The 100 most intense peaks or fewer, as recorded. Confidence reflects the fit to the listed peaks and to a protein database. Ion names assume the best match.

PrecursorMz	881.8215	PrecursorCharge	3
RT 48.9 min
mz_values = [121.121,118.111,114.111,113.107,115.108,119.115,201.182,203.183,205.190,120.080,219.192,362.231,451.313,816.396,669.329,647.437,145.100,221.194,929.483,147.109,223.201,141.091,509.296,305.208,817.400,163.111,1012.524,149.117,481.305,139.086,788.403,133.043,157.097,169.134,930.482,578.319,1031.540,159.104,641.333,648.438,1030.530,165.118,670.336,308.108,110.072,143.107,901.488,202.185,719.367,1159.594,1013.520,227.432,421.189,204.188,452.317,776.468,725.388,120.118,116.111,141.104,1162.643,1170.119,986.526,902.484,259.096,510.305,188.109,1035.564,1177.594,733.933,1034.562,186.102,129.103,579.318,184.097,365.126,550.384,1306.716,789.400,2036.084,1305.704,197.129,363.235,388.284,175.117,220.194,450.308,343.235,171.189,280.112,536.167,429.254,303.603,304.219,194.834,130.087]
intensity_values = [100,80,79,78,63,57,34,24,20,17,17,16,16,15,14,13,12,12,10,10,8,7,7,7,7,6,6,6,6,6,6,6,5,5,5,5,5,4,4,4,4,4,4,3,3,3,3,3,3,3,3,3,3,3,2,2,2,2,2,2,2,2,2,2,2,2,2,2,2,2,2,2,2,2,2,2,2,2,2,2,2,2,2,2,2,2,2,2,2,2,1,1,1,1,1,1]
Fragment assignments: reporter at 113.107, reporter at 114.111, reporter at 115.108, reporter at 116.111, reporter at 118.111, reporter at 119.115, reporter at 120.118, reporter at 121.121, immonium C(cam) at 133.043, intact tag at 305.208, b1+ at 362.231, b1+ M+1 at 363.235, int. C(+57.02)FI at 421.189, y1+ at 451.313, y1+ M+1 at 452.317, a2+ at 481.305, b2+ at 509.296, y2+ at 550.384, a3+ at 641.333, y3+ at 647.437, y3+ M+1 at 648.438, b3+ at 669.329, b3+ M+1 at 670.336, y7++ at 733.933, a4+ at 788.403, a4+ M+1 at 789.400, b4+ at 816.396, b4+ M+1 at 817.400, a5+ at 901.488, a5+ M+1 at 902.484, b5+ at 929.483, b5+ M+1 at 930.482, b6-H2O+ at 1012.524, b6-H2O+ M+1 at 1013.520, b6+ at 1030.530, b6+ M+1 at 1031.540, y6+ at 1034.562, y6+ M+1 at 1035.564, b7-H2O+ at 1159.594, b7+ at 1177.594
Ranked matches:
1) (+304.21)-GFC(+57.02)FITFK(+304.21)EEEPVK(+304.21) - 99%
Modifications: an iTRAQ 8-plex tag on the N-terminus, carbamidomethylation on C3, an iTRAQ 8-plex tag on K8 and an iTRAQ 8-plex tag on K14; Backbone bonds with an ion: 11 of 13; Measured neutral mass: 2642.443 Da; Order not fixed by the main ion series: none

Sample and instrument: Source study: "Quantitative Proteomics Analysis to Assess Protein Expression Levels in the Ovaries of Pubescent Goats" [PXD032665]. The analysed material came from Capra hircus. Enzyme used for proteolysis: trypsin. Which instrument? Q Exactive HF.